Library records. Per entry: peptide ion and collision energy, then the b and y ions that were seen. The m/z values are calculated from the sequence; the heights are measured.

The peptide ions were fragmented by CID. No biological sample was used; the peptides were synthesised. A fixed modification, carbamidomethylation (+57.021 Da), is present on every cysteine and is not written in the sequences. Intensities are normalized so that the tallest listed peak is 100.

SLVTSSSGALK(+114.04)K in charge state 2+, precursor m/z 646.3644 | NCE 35
201.123 19 b2
300.192 17 b3
389.251 23 y2
401.239 16 b4
402.732 3 y7(2+)
446.248 5 y8(2+)
488.271 8 b5
496.772 25 y9(2+)
502.335 22 y3
546.306 91 y10(2+)
573.372 15 y4
575.304 5 b6
602.848 4 y11(2+)
630.393 44 y5
662.336 2 b7
717.425 48 y6
719.357 2 b8
790.394 6 b9
804.457 60 y7
891.489 70 y8
903.478 8 b10
992.537 100 y9
1091.605 18 y10
1145.616 23 b11

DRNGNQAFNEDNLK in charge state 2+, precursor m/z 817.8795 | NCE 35
272.135 3 b2
374.240 17 y3
386.178 5 b3
443.200 2 b4
452.207 1 b8(2+)
489.267 9 y4
509.228 1 b9(2+)
557.243 10 b5
573.750 5 b10(2+)
596.783 2 y10(2+)
618.309 7 y5
631.263 4 b11(2+)
685.301 12 b6
688.285 9 b12(2+)
732.352 15 y6
744.827 13 b13(2+)
756.338 26 b7
760.366 100 y13(2+)
879.421 10 y7
903.407 28 b8
950.458 9 y8
1017.450 12 b9
1078.516 2 y9
1146.492 22 b10
1192.559 1 y10
1249.581 3 y11
1261.519 30 b11
1363.624 3 y12
1375.562 9 b12
1488.646 14 b13

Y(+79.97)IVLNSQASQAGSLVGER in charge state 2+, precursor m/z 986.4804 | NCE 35
304.162 4 y2
357.121 16 b2
361.183 58 y3
456.189 31 b3
460.251 27 y4
502.262 4 y10(2+)
537.781 2 y11(2+)
569.273 18 b4
573.336 24 y5
601.810 3 y12(2+)
645.326 3 y13(2+)
660.367 20 y6
683.316 17 b5
702.347 6 y14(2+)
717.389 100 y7
758.889 41 y15(2+)
770.348 17 b6
788.426 80 y8
808.424 37 y16(2+)
898.407 16 b7
916.485 42 y9
969.444 71 b8
1003.517 89 y10
1056.476 16 b9
1074.554 63 y11
1184.535 32 b10
1202.612 30 y12
1255.572 44 b11
1289.644 59 y13
1312.593 23 b12
1399.625 12 b13
1403.687 86 y14
1512.709 16 b14
1516.771 35 y15
1611.778 53 b15
1668.799 4 b16
1797.842 14 b17

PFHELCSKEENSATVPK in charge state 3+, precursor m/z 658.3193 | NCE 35
244.166 18 y2
245.128 9 b2
256.119 2 b4(2+)
258.163 2 y5(2+)
301.679 3 y6(2+)
343.234 4 y3
358.701 4 y7(2+)
382.187 8 b3
392.676 3 b6(2+)
423.222 2 y8(2+)
444.282 5 y4
487.743 2 y9(2+)
500.239 8 b8(2+)
511.230 6 b4
515.319 3 y5
551.791 13 y10(2+)
564.761 7 b9(2+)
595.307 9 y11(2+)
602.351 11 y6
624.314 17 b5
629.282 100 b10(2+)
675.322 9 y12(2+)
686.304 4 b11(2+)
716.394 9 y7
729.820 3 b12(2+)
731.864 13 y13(2+)
765.338 8 b13(2+)
784.345 6 b6
796.385 29 y14(2+)
815.862 6 b14(2+)
845.436 8 y8
865.396 82 b15(2+)
871.377 3 b7
913.923 2 b16(2+)
938.449 8 y16(2+)
974.479 16 y9
999.472 3 b8
1189.606 2 y11

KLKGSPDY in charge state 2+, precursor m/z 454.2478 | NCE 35
182.081 22 y1
242.186 7 b2
257.671 2 b5(2+)
297.108 7 y2
306.197 2 b6(2+)
363.711 100 b7(2+)
370.281 12 b3
394.161 37 y3
427.303 7 b4
481.193 5 y4
514.335 15 b5
538.214 5 y5
611.388 5 b6
666.309 20 y6
726.414 34 b7
779.393 39 y7

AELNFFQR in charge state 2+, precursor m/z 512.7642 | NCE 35
175.119 15 y1
201.087 56 b2
303.178 24 y2
314.171 24 b3
356.182 2 y5(2+)
412.724 92 y6(2+)
428.214 17 b4
450.246 80 y3
477.246 9 y7(2+)
575.282 25 b5
597.314 52 y4
711.357 94 y5
722.351 7 b6
824.441 100 y6
850.409 12 b7

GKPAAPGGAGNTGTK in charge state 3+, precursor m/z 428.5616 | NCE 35
147.113 2 y1
186.124 11 b2
213.129 5 b5(2+)
248.160 5 y2
261.655 9 b6(2+)
283.176 5 b3
289.151 7 y6(2+)
290.166 7 b7(2+)
305.182 5 y3
318.677 23 b8(2+)
324.669 11 y7(2+)
353.180 27 y8(2+)
354.214 100 b4
381.691 5 y9(2+)
382.706 25 b10(2+)
406.230 5 y4
465.736 9 y11(2+)
490.251 5 b12(2+)
501.254 5 y12(2+)
518.762 2 b13(2+)
520.273 9 y5
522.303 11 b6
549.781 66 y13(2+)
569.286 2 b14(2+)
577.294 66 y6
579.325 16 b7
636.346 11 b8
648.331 9 y7
705.353 11 y8
707.383 5 b9
762.374 18 y9

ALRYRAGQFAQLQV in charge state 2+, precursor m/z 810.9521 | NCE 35
341.230 9 b3
359.229 4 y3
458.759 2 b8(2+)
504.293 4 b4
532.293 9 b9(2+)
558.325 4 y5
559.309 17 y10(2+)
567.812 13 b10(2+)
631.841 31 b11(2+)
660.394 7 b5
688.383 28 b12(2+)
705.393 6 y6
718.891 11 y12(2+)
731.431 9 b6
752.413 100 b13(2+)
775.434 9 y13(2+)
788.453 31 b7
916.511 4 b8
1117.611 41 y10
1134.617 4 b10
1262.675 2 b11
1280.675 15 y11

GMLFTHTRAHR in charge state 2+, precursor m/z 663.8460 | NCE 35
302.153 8 b3
312.178 10 y2
383.215 12 y3
389.215 6 y6(2+)
439.739 7 y7(2+)
449.222 3 b4
508.261 3 b9(2+)
513.273 9 y8(2+)
539.316 9 y4
550.269 5 b5
569.815 9 y9(2+)
576.790 14 b10(2+)
635.335 29 y10(2+)
640.364 12 y5
687.328 6 b6
777.423 5 y6
788.376 6 b7
878.470 2 y7
944.477 12 b8
1015.514 9 b9
1025.539 8 y8
1138.623 2 y9
1152.573 100 b10

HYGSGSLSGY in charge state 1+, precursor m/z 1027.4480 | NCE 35
301.130 2 b2
358.151 2 b3
439.219 3 y4
445.183 2 b4
502.204 4 b5
526.251 1 y5
583.272 2 y6
589.237 7 b6
670.304 5 y7
702.321 26 b7
727.326 35 y8
789.353 28 b8
846.374 100 b9
890.389 33 y9

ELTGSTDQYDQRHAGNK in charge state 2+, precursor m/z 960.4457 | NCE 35
318.177 5 y3
389.214 8 y4
488.235 3 b5
526.273 8 y5
608.794 13 y10(2+)
666.308 5 y11(2+)
682.374 18 y6
704.310 16 b7
716.832 8 y12(2+)
760.348 8 y13(2+)
766.342 11 b13(2+)
788.859 16 y14(2+)
801.861 5 b14(2+)
810.433 100 y7
830.372 18 b15(2+)
832.368 8 b8
839.382 26 y15(2+)
887.393 89 b16(2+)
895.924 3 y16(2+)
925.460 21 y8
1088.523 16 y9
1110.459 29 b10
1216.582 58 y10
1331.609 5 y11
1394.618 16 b12
1432.656 5 y12
1531.677 11 b13
1602.714 11 b14
1659.736 3 b15

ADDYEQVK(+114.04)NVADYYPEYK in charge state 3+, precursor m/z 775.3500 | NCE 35
302.098 7 b3
310.176 8 y2
431.703 1 y6(2+)
439.219 5 y3
465.162 5 b4
524.735 4 y8(2+)
532.238 6 b8(2+)
536.271 43 y4
574.269 4 y9(2+)
589.260 8 b9(2+)
594.204 13 b5
631.290 14 y10(2+)
638.794 32 b10(2+)
674.312 13 b11(2+)
699.335 39 y5
722.263 20 b6
731.826 22 b12(2+)
752.359 29 y11(2+)
801.894 20 y12(2+)
813.358 14 b13(2+)
821.331 43 b7
862.398 30 y6
865.923 9 y13(2+)
894.889 6 b14(2+)
930.444 13 y14(2+)
977.425 72 y7
1007.937 3 b16(2+)
1011.976 14 y15(2+)
1048.462 100 y8
1063.469 17 b8
1069.489 24 y16(2+)
1089.469 5 b17(2+)
1127.003 3 y17(2+)
1147.531 6 y9
1177.512 4 b9
1261.573 6 y10
1276.580 2 b10

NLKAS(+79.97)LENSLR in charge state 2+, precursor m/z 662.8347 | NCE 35
228.134 10 b2
288.203 5 y2
297.636 2 b5(2+)
354.178 1 b6(2+)
356.229 13 b3
366.206 3 y6(2+)
375.235 13 y3
418.699 4 b7(2+)
427.266 32 b4
475.721 5 b8(2+)
485.224 2 y8(2+)
489.278 25 y4
519.237 5 b9(2+)
549.271 100 y9(2+)
575.779 6 b10(2+)
594.265 14 b5
605.813 69 y10(2+)
618.321 51 y5
707.349 4 b6
731.405 26 y6
836.391 6 b7
898.403 24 y7
950.434 2 b8
969.440 40 y8
1037.466 2 b9
1097.535 10 y9
1150.550 4 b10